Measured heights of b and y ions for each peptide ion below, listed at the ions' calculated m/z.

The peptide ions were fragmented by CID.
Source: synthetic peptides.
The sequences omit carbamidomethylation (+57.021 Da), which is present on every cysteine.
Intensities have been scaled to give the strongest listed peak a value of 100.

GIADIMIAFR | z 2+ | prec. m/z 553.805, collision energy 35
<pre>
pic 637.3490 / 100.0 y5
pic 470.2609 / 65.4 b5
pic 322.1874 / 64.6 y2
pic 393.2245 / 59.8 y3
pic 936.4971 / 57.5 y8
pic 785.4226 / 53.8 b8
pic 506.3085 / 50.1 y4
pic 714.3855 / 43.8 b7
pic 601.3014 / 31.8 b6
pic 865.4600 / 28.9 y7
pic 750.4331 / 23.6 y6
pic 357.1768 / 13.8 b4
pic 932.4910 / 13.7 b9
pic 525.2943 / 12.1 y9²⁺
pic 468.7522 / 9.7 y8²⁺
pic 171.1128 / 8.6 b2
pic 242.1499 / 8.1 b3
pic 175.1190 / 5.2 y1
pic 375.7202 / 2.0 y6²⁺
pic 433.2336 / 0.4 y7²⁺
pic 319.1782 / 0.1 y5²⁺
pic 1049.5812 / 0.1 y9
</pre>

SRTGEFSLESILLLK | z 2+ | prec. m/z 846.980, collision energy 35
<pre>
pic 1433.7634 / 100.0 b13
pic 1320.6794 / 92.4 b12
pic 1207.5953 / 69.0 b11
pic 815.5237 / 65.2 y7
pic 1546.8475 / 62.3 b14
pic 1007.4792 / 48.2 b9
pic 660.8433 / 37.5 b12²⁺
pic 531.2521 / 28.8 b5
pic 686.4811 / 26.3 y6
pic 1094.5112 / 26.0 b10
pic 373.2809 / 24.0 y3
pic 1162.7081 / 23.5 y10
pic 486.3650 / 23.2 y4
pic 878.4366 / 20.3 b8
pic 765.3526 / 19.2 b7
pic 717.3854 / 17.2 b13²⁺
pic 581.8577 / 17.1 y10²⁺
pic 604.3013 / 16.9 b11²⁺
pic 260.1969 / 14.9 y2
pic 678.3206 / 14.4 b6
pic 1449.8199 / 14.0 y13
pic 803.4642 / 13.6 y14²⁺
pic 1015.6398 / 13.4 y9
pic 547.7593 / 9.5 b10²⁺
pic 773.9274 / 9.1 b14²⁺
pic 383.1799 / 9.0 b7²⁺
pic 599.4490 / 8.2 y5
pic 504.2433 / 7.6 b9²⁺
pic 928.6077 / 5.6 y8
pic 1348.7722 / 3.8 y12
pic 674.8898 / 2.7 y12²⁺
pic 725.4136 / 2.4 y13²⁺
pic 439.7220 / 2.4 b8²⁺
pic 1291.7507 / 2.3 y11
pic 508.3235 / 2.1 y9²⁺
pic 408.2655 / 2.1 y7²⁺
pic 402.2096 / 2.0 b4
pic 244.1404 / 1.5 b2
pic 345.1881 / 1.4 b3
</pre>

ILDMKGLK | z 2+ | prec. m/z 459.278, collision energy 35
<pre>
pic 691.3807 / 100.0 y6
pic 804.4648 / 19.3 y7
pic 402.7360 / 19.1 y7²⁺
pic 227.1754 / 16.7 b2
pic 576.3538 / 10.2 y5
pic 771.4433 / 8.1 b7
pic 342.2024 / 6.5 b3
pic 346.1940 / 5.7 y6²⁺
pic 317.2183 / 4.9 y3
pic 445.3133 / 3.4 y4
pic 147.1128 / 1.9 y1
pic 601.3378 / 1.4 b5
pic 260.1969 / 1.4 y2
pic 473.2428 / 1.3 b4
pic 288.6805 / 1.2 y5²⁺
pic 658.3593 / 1.1 b6
pic 386.2253 / 0.4 b7²⁺
</pre>

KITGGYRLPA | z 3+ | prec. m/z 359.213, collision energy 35
<pre>
pic 445.2664 / 100.0 b8²⁺
pic 187.1077 / 9.8 y2
pic 388.7243 / 7.8 b7²⁺
pic 456.2929 / 4.9 y4
pic 493.7927 / 4.7 b9²⁺
pic 457.2769 / 4.7 b5
pic 300.1918 / 3.8 y3
pic 338.6925 / 2.2 y6²⁺
pic 310.1818 / 2.1 y5²⁺
pic 400.2554 / 1.5 b4
pic 310.6738 / 1.3 b6²⁺
pic 619.3562 / 1.2 y5
pic 417.7271 / 1.1 y8²⁺
pic 229.1421 / 1.1 b5²⁺
pic 474.2691 / 0.9 y9²⁺
pic 343.2340 / 0.7 b3
pic 620.3402 / 0.6 b6
pic 367.2032 / 0.5 y7²⁺
pic 242.1863 / 0.5 b2
pic 228.6501 / 0.4 y4²⁺
pic 676.3777 / 0.1 y6
pic 733.3992 / 0.1 y7
pic 776.4413 / 0.1 b7
pic 172.1206 / 0.1 b3²⁺
</pre>

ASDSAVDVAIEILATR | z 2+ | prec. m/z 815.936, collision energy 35
<pre>
pic 702.4145 / 100.0 y6
pic 886.5356 / 98.9 y8
pic 745.3363 / 67.5 b8
pic 780.4174 / 62.6 y15²⁺
pic 460.2878 / 59.4 y4
pic 1100.6310 / 54.2 y10
pic 929.4575 / 51.9 b10
pic 1171.5841 / 48.7 b12
pic 573.3719 / 44.8 y5
pic 1058.5000 / 42.4 b11
pic 1199.6995 / 42.1 y11
pic 531.2409 / 34.5 b6
pic 646.2679 / 33.8 b7
pic 736.9014 / 32.6 y14²⁺
pic 1284.6682 / 31.9 b13
pic 347.2037 / 28.9 y3
pic 432.1725 / 22.3 b5
pic 361.1354 / 20.7 b4
pic 985.6041 / 19.3 y9
pic 679.3879 / 19.2 y13²⁺
pic 1357.7686 / 16.0 y13
pic 1355.7053 / 12.6 b14
pic 1456.7529 / 5.4 b15
pic 276.1666 / 4.2 y2
pic 493.3057 / 3.8 y9²⁺
</pre>

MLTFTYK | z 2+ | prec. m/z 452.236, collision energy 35
<pre>
pic 659.3399 / 100.0 y5
pic 245.1318 / 24.3 b2
pic 772.4240 / 22.3 y6
pic 558.2922 / 7.0 y4
pic 346.1795 / 3.3 b3
pic 411.2238 / 1.9 y3
pic 310.1761 / 1.2 y2
pic 330.1736 / 0.5 y5²⁺
pic 757.3589 / 0.5 b6
pic 386.7156 / 0.4 y6²⁺
pic 147.1128 / 0.4 y1
pic 594.2956 / 0.3 b5
pic 493.2479 / 0.2 b4
</pre>

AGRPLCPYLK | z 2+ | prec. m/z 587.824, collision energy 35
<pre>
pic 915.4506 / 100.0 b8
pic 1028.5345 / 96.2 b9
pic 890.4804 / 72.3 y7
pic 458.2289 / 63.6 b8²⁺
pic 655.3344 / 61.9 b6
pic 514.7709 / 53.3 b9²⁺
pic 520.3130 / 49.0 y4
pic 285.1670 / 24.9 b3
pic 376.6972 / 24.1 b7²⁺
pic 260.1969 / 23.1 y2
pic 1046.5815 / 19.0 y8
pic 495.3038 / 13.8 b5
pic 680.3436 / 10.9 y5
pic 445.7439 / 8.5 y7²⁺
pic 552.3051 / 8.0 y9²⁺
pic 523.7944 / 5.4 y8²⁺
pic 328.1709 / 5.4 b6²⁺
pic 423.2602 / 5.0 y3
pic 752.3872 / 3.3 b7
pic 793.4277 / 2.1 y6
pic 382.2197 / 2.0 b4
pic 397.2175 / 1.0 y6²⁺
pic 248.1555 / 0.5 b5²⁺
</pre>

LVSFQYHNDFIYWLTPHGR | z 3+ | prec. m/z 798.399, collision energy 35
<pre>
pic 567.2997 / 100.0 y5
pic 466.2521 / 81.7 y4
pic 680.3839 / 78.5 y6
pic 1091.0187 / 77.8 y17²⁺
pic 866.4631 / 55.9 y7
pic 1029.5265 / 46.4 y8
pic 857.4066 / 42.1 b13²⁺
pic 1364.6633 / 31.5 b11
pic 1527.7267 / 26.9 b12
pic 515.2668 / 25.5 y8²⁺
pic 964.4725 / 25.1 b15²⁺
pic 909.9391 / 23.0 y14²⁺
pic 913.9487 / 20.7 b14²⁺
pic 764.3670 / 20.5 b12²⁺
pic 828.4075 / 17.6 y13²⁺
pic 1251.5793 / 17.5 b10
pic 682.8353 / 16.6 b11²⁺
pic 1081.5283 / 16.2 b17²⁺
pic 973.9684 / 13.7 y15²⁺
pic 1047.5027 / 12.6 y16²⁺
pic 626.2933 / 10.6 b10²⁺
pic 759.8781 / 9.9 y12²⁺
pic 1110.0391 / 8.3 b18²⁺
pic 433.7352 / 8.1 y7²⁺
pic 1104.5109 / 7.0 b9
pic 369.1993 / 6.2 y3
pic 645.3431 / 5.6 y10²⁺
pic 738.3821 / 5.6 b6
pic 1142.6106 / 5.3 y9
pic 875.4410 / 4.9 b7
pic 571.8089 / 3.8 y9²⁺
pic 1713.8060 / 3.6 b13
pic 575.3188 / 3.6 b5
pic 1140.5529 / 2.6 y18²⁺
pic 438.2242 / 2.6 b7²⁺
pic 300.1918 / 2.1 b3
pic 989.4839 / 1.9 b8
pic 284.1535 / 1.9 y5²⁺
pic 340.6956 / 1.7 y6²⁺
pic 447.2602 / 1.6 b4
pic 1826.8900 / 1.1 b14
pic 232.1404 / 1.1 y2
pic 495.2456 / 1.1 b8²⁺
pic 1289.6790 / 0.8 y10
pic 1404.7059 / 0.6 y11
pic 1518.7488 / 0.5 y12
pic 233.6297 / 0.2 y4²⁺
pic 1927.9377 / 0.2 b15
</pre>